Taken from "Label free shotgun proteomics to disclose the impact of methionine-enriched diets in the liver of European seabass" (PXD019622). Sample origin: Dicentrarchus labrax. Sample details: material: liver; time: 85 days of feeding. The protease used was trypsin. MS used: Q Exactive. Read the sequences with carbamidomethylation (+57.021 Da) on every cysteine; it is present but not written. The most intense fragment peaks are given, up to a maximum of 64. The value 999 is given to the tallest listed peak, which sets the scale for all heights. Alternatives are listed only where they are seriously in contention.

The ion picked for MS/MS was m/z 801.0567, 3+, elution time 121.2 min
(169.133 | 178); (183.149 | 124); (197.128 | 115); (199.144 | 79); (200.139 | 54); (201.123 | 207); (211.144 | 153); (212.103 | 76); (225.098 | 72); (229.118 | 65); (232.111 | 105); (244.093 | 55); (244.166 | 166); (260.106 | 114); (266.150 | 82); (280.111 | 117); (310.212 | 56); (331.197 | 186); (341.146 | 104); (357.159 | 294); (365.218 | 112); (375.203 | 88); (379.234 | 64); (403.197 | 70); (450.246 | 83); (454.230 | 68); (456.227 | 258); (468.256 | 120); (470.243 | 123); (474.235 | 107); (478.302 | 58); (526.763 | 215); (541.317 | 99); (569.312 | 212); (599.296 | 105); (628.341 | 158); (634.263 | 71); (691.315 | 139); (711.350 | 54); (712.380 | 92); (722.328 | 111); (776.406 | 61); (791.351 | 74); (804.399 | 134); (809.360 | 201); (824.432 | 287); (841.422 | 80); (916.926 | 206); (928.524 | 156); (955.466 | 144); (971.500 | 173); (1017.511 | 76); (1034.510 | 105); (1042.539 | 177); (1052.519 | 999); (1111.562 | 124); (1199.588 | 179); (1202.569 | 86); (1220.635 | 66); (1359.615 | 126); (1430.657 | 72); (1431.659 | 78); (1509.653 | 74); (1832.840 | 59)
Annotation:
169.133,int PV-CO
183.149,a2
197.128,int PV
211.144,b2
212.103,int PN
225.098,int HS
232.111,int VC-CO
244.093,int NE
244.166,y2
260.106,int VC
310.212,b3
331.197,y3
341.146,int PNE
357.159,int PVC
403.197,int PTGF
450.246,y4-H2O
454.230,int PNEL
456.227,int PVCV
468.256,y4
470.243,b4
474.235,int PTGFA
526.763,y9++
541.317,a5
569.312,b5
599.296,y5
634.263,int PTGFAC
712.380,y6
722.328,int PNELMH
809.360,y14-NH3++
824.432,b8
841.422,y7
916.926,y16++
955.466,y8
971.500,b9
1034.510,y9-H2O
1042.539,b10
1052.519,y9
1199.588,y10
1202.569,b11
1359.615,y11
1430.657,y12
1431.659,y12 isotope
1832.840,y16
Proposed peptides:
* IPVCVPTGFACFPNELMHSPK [0.98]
Modifications: only the fixed ones | Chemical formula: C108H165N27O29S3 | Mass error: +2.2 ppm | Explained intensity: 76% | Bond coverage: 16 of 20 | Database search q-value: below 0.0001 | From protein: Epoxide hydrolase (ephx1, A0A8P4KJD3) | Protein positions: 388-408 | Taxon: Dicentrarchus labrax | Measured neutral mass: 2400.148 Da